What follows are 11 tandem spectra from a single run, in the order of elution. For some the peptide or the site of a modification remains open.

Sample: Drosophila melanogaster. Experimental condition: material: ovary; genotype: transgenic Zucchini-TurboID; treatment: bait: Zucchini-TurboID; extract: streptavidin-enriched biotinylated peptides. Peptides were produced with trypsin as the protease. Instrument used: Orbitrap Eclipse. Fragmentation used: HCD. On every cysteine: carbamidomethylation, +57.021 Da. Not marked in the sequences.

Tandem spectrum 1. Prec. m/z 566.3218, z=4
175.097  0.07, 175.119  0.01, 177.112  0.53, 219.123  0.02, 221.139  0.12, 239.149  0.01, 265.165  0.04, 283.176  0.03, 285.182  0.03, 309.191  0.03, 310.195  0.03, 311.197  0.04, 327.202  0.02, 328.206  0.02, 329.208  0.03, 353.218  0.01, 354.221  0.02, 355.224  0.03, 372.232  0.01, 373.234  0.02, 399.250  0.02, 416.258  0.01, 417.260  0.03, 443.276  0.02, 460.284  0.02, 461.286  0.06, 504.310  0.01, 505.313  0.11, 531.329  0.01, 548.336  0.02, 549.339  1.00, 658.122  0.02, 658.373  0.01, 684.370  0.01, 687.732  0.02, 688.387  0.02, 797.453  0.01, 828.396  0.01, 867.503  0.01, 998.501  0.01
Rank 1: AKPIRTASGIAVVAVMCKPHR
Reliability: tentative, 60%
Assignments: y(1) (175.119); y(19)^3 (688.387); y(6) (828.396); y(8) (998.501)

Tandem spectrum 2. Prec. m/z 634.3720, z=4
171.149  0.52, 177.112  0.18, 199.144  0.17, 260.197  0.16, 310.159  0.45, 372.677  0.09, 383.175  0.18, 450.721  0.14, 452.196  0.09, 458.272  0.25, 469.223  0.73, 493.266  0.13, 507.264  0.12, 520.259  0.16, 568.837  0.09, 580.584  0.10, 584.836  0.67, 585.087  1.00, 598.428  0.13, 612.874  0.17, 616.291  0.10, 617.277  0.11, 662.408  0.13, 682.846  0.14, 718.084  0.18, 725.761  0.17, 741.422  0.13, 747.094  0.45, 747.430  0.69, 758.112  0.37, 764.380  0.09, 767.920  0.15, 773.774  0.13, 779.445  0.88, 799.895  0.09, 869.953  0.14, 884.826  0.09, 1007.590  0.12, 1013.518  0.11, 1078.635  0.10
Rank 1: VVPSANRAM[Oxidation]VGIVAGGGRIDKPILK
Reliability: fairly confident, 90%
Cleavages seen: 7 of 24
Assignments: a(2) (171.149); b(2) (199.144); y(2) (260.197); y(11)-17^2 (568.837); y(23)^4 (584.836); y(23)^4 13C (585.087); y(5) (598.428); y(12)^2 (612.874); y(13)^2 (662.408); y(21)^3 (718.084); y(22)^3 (747.094); y(22)^3 13C (747.430); y(23)^3 (779.445)

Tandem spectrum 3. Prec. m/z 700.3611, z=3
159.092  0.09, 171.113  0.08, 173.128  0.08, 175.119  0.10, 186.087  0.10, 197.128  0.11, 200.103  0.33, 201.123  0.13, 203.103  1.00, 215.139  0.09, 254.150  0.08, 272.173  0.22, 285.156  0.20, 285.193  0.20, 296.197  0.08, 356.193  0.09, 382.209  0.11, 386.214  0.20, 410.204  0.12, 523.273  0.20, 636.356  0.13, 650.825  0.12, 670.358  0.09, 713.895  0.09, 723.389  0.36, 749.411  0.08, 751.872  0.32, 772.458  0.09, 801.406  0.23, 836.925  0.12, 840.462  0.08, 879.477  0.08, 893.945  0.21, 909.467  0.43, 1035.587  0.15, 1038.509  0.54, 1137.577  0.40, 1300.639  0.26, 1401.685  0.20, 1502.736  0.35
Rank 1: AAGLNAVTTYVEWSLHNPR
Reliability: confident, 99%
Cleavages seen: 16 of 18; Protein match: Beta-galactosidase (Ect3, Q9VGE7); Protein's organism: Drosophila melanogaster
Assignments: imm(W) (159.092); internal-GL (171.113); internal-VT-28 (173.128); y(1) (175.119); internal-NA (186.087); b(3) (200.103); internal-VT (201.123); internal-TT (203.103); y(2) (272.173); internal-GLN (285.156); internal-AGLN (356.193); y(3) (386.214); b(5)-17 (410.204); y(4) (523.273); y(5) (636.356); y(10)^2 (650.825); y(6) (723.389); y(12)^2 (751.872); y(13)^2 (801.406); y(14)^2 (836.925); y(15)^2 (893.945); y(7) (909.467); y(8) (1038.509); y(9) (1137.577); y(10) (1300.639); y(11) (1401.685); y(12) (1502.736)

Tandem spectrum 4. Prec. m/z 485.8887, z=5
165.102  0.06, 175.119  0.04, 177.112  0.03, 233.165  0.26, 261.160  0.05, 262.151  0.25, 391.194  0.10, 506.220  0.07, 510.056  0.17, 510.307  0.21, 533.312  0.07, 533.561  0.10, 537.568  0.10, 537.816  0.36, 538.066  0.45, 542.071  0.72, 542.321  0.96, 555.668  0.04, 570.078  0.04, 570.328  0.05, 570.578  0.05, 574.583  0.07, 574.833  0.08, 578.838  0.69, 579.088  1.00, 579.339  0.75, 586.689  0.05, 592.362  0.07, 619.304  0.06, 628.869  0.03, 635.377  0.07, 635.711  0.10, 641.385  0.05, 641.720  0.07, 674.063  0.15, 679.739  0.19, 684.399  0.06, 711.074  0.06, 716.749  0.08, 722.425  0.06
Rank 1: LFQGNALLRRLVRIGVLDESR
Reliability: fairly confident, 90%
Cleavages seen: 8 of 20; Protein match: Small ribosomal subunit protein uS4 (RpS9, P55935); Protein's organism: Drosophila melanogaster
Assignments: y(1) (175.119); a(2) (233.165); b(2) (261.160); y(2) (262.151); y(3) (391.194); y(4) (506.220); y(5) (619.304); y(11)^2 (628.869); y(18)^3 (679.739); y(19)^3 (722.425)

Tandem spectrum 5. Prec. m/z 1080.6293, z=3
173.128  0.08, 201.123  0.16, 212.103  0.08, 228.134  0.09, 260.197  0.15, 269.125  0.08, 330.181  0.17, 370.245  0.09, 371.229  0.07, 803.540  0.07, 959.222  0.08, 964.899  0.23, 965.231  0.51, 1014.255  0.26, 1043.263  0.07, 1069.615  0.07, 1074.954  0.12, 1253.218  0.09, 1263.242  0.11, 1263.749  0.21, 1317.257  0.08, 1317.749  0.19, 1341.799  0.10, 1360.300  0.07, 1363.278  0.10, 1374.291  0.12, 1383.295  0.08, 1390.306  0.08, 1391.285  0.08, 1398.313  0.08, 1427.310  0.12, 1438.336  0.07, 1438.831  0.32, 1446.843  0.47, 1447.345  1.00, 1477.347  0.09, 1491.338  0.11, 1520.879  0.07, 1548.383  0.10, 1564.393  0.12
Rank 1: LSFPNGVYWELLSERRLKILPVLQQLK
Reliability: tentative, 60%
Assignments: a(2) (173.128); b(2) (201.123); y(2) (260.197); internal-PNG (269.125); b(3)-18 (330.181); y(3)-18 (370.245); y(3)-17 (371.229); y(24)^3 (964.899); y(24)^3 13C (965.231); precursor-17^3 (1074.954); y(20)^2 (1263.242); y(20)^2 13C (1263.749); y(23)^2 (1398.313); y(24)-17^2 (1438.336); y(24)^2 (1446.843); y(24)^2 13C (1447.345)

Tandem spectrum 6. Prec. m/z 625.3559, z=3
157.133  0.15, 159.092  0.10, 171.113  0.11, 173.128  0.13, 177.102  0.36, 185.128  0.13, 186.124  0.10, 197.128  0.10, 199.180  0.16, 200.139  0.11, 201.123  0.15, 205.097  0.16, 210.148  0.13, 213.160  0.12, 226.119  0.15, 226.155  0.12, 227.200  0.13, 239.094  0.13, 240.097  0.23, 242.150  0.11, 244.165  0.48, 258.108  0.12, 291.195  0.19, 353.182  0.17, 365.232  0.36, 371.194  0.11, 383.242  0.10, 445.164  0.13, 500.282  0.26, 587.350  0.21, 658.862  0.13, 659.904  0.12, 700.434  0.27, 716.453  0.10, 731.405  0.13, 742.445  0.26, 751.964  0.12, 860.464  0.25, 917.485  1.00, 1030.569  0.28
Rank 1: GFATAAVLLLGCINVAGVK
Reliability: fairly confident, 90%
Cleavages seen: 7 of 18
Assignments: a(2) (177.102); b(2) (205.097); internal-AAV (242.150); y(6) (587.350); y(7) (700.434); b(8) (731.405); y(8) (860.464); y(9) (917.485); y(10) (1030.569)

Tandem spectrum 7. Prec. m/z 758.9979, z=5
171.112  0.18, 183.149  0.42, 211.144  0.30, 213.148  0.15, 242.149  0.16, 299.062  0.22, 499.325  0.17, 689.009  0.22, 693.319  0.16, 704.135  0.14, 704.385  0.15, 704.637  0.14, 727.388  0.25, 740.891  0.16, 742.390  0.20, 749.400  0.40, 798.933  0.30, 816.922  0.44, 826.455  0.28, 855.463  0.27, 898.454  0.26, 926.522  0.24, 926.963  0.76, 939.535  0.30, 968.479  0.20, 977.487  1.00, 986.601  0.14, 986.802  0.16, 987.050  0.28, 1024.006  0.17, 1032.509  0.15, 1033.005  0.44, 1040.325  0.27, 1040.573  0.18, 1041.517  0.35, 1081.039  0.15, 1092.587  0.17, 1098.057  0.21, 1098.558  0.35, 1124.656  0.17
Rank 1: LPPTFLDASKIANEVLQTGYDYTEGKIVYNRFK
Reliability: fairly confident, 90%
Cleavages seen: 13 of 32; Protein match: ATP synthase subunit gamma, mitochondrial (ATPsyngamma, O01666); Protein's organism: Drosophila melanogaster
Assignments: a(2) (183.149); b(2) (211.144); internal-LQ (242.149); y(5) (727.388); b(14)-17^2 (740.891); b(14)^2 (749.400); b(15)^2 (798.933); y(13)^2 (816.922); y(6) (826.455); b(8) (855.463); y(14)^2 (898.454); y(15)^2 (926.963); y(7) (939.535); y(16)-18^2 (968.479); y(16)^2 (977.487); y(17)-18^2 (1032.509); y(17)-17^2 (1033.005); y(17)^2 (1041.517); y(18)^2 (1098.057); y(18)^2 13C (1098.558); y(9) (1124.656)

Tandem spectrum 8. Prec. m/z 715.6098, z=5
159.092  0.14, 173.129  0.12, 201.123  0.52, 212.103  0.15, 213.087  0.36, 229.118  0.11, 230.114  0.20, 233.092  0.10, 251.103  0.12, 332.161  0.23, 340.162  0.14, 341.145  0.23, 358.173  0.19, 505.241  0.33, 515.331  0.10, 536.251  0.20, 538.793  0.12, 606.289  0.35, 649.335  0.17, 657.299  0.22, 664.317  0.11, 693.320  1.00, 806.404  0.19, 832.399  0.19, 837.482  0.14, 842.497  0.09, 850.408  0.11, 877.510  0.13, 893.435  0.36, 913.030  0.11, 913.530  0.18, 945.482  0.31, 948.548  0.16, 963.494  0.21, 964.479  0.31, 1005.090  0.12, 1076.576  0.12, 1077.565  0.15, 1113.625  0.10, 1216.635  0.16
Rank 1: DITLVAHSKAVETSLLAAAELAKKGIEAEVINLR
Reliability: tentative, 60%
Assignments: a(2) (201.123); b(2) (229.118); y(4) (515.331); y(16)^2 (877.510); y(17)^2 (913.030); y(17)^2 13C (913.530); y(18)^2 (948.548); y(19)^2 (1005.090); y(10) (1113.625)

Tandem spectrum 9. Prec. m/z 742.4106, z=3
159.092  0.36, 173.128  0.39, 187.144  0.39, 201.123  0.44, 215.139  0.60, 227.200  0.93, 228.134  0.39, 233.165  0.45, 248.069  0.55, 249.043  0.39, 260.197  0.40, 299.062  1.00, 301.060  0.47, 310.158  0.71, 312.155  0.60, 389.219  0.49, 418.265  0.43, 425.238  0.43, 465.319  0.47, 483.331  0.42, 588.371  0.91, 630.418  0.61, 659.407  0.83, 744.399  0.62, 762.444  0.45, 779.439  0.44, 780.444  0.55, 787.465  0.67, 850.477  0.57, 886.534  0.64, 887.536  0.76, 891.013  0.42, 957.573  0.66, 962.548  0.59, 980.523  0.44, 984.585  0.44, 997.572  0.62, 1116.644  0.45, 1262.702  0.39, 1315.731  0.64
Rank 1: LFQLSSTSVFSAAVQAGLSALK
Reliability: fairly confident, 90%
Cleavages seen: 9 of 21; Protein match: E3 ubiquitin-protein transferase MAEA (Kaz, Q8MSB1); Protein's organism: Drosophila melanogaster
Assignments: y(4)-17^2 (201.123); a(2) (233.165); y(2) (260.197); b(3) (389.219); y(4) (418.265); y(6) (588.371); y(7) (659.407); y(8) (787.465); y(9) (886.534); y(10) (957.573); y(13) (1262.702)

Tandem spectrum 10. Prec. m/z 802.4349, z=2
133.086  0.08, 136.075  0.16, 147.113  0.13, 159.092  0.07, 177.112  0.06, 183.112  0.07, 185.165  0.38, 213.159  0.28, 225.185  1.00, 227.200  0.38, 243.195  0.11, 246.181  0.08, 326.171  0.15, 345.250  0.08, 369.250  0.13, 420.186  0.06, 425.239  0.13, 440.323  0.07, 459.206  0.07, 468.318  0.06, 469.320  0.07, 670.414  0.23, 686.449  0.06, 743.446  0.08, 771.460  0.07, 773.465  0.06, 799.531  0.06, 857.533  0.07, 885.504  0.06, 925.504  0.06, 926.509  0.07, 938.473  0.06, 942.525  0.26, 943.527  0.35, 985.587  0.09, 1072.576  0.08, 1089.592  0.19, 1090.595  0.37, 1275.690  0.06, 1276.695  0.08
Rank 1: [Acetyl]-TSDIAM[Oxidation]QLIAILEK
Reliability: fairly confident, 85%
Cleavages seen: 4 of 13; Protein match: Importin subunit beta (Fs(2)Ket, O18388); Protein's organism: Drosophila melanogaster
Assignments: y(1) (147.113); b(4) (459.206); y(6) (686.449); y(7) (799.531)
Probably co-isolated: LVVGVFGAIAGAASVFGNTPLDVVK/3 at m/z 801.12, with b(2) (213.159); y(2) (246.181); y(3) (345.250); b(4) (369.250); b(5) (468.318); y(6) (670.414); b(8) (743.446); y(7) (771.460); y(8) (885.504); y(9) (942.525); y(10) (1089.592); y(12) (1275.690)

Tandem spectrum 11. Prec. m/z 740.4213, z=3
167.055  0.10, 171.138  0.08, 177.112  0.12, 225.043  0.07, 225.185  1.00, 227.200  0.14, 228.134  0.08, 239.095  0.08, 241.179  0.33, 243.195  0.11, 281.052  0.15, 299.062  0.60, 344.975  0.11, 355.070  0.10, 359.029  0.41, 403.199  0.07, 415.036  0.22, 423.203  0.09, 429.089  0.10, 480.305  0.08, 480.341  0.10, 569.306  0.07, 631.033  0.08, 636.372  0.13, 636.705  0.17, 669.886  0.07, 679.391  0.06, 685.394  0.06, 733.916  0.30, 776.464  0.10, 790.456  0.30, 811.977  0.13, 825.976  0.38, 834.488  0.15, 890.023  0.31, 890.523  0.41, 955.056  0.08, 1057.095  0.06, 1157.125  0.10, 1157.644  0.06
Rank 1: GAREIRLAMNIIQLAKQFF
Reliability: fairly confident, 90%
Cleavages seen: 5 of 18
Assignments: y(3)-18 (423.203); y(4) (569.306); b(12)^2 (669.886); b(13)^2 (733.916); b(14)^2 (790.456); b(15)^2 (825.976); b(16)^2 (890.023); b(16)^2 13C (890.523)